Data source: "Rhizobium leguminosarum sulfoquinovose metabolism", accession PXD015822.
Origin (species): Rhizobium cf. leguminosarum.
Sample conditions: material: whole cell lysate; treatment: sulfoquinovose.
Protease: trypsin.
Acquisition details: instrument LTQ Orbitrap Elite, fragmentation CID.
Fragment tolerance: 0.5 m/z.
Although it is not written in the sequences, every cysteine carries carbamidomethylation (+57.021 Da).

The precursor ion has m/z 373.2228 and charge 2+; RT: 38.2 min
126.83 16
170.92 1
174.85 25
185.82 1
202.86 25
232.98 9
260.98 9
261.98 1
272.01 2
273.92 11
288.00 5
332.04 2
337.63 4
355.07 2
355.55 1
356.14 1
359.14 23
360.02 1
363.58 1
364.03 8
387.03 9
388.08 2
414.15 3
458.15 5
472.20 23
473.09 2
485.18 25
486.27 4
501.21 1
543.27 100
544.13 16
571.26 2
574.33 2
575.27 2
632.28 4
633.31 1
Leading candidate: AMALALR (98%)
Elemental formula: C32H60N10O8S | Monoisotopic mass: 744.4316 Da | Mass error: -0.8 ppm | Matched intensity: 75% | Bond coverage: 5 of 6 | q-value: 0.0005
Assigned peaks:
126.83 16 ?
170.92 1 ?
174.85 25 y1+ or a2+
185.82 1 ?
202.86 25 b2+
232.98 9 ?
260.98 9 ?
261.98 1 ?
272.01 2 y5++
273.92 11 b3+
288.00 5 y2+
332.04 2 ?
337.63 4 y6++
355.07 2 ?
355.55 1 ?
356.14 1 ?
359.14 23 y3+
360.02 1 y3+ 13C
363.58 1 ?
364.03 8 p-H2O++
387.03 9 b4+
388.08 2 b4+ 13C
414.15 3 ?
458.15 5 b5+
472.20 23 y4+
473.09 2 y4+ 13C
485.18 25 ?
486.27 4 ?
501.21 1 ?
543.27 100 y5+
544.13 16 y5+ 13C
571.26 2 ?
574.33 2 ?
575.27 2 ?
632.28 4 ?
633.31 1 ?